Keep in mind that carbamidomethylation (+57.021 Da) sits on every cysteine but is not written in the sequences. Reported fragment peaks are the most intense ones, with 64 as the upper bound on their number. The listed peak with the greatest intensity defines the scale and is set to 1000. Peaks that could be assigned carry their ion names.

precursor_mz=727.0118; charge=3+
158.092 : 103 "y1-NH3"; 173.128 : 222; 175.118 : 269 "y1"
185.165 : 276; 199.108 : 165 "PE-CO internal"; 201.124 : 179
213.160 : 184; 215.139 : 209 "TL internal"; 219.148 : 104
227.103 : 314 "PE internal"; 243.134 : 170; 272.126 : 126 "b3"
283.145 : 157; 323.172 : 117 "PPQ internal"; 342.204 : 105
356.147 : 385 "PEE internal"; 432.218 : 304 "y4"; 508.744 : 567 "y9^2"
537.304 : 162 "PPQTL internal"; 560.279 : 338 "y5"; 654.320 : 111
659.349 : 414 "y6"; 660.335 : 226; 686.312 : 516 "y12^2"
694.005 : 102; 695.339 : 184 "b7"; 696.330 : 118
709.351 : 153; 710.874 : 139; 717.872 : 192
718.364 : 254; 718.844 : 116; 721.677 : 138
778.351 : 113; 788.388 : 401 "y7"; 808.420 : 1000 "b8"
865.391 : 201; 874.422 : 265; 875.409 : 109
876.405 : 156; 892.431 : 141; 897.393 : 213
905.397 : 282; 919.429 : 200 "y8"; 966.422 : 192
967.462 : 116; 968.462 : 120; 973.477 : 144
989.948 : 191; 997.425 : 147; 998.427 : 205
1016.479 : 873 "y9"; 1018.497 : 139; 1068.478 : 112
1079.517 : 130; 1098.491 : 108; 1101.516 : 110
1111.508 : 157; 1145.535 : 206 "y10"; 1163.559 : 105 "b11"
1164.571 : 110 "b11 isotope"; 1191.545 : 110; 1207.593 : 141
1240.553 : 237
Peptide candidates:
#1 VGDPPQTLPEEPMEVQGAER: 0.99
Modifications: none
Molecular formula: C92H147N25O34S
Mass error: -5.8 ppm
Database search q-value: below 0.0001

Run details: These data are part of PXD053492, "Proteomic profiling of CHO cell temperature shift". The sample was taken from Cricetulus griseus. Digestion protease: trypsin. Run on Orbitrap Eclipse, fragmented with HCD.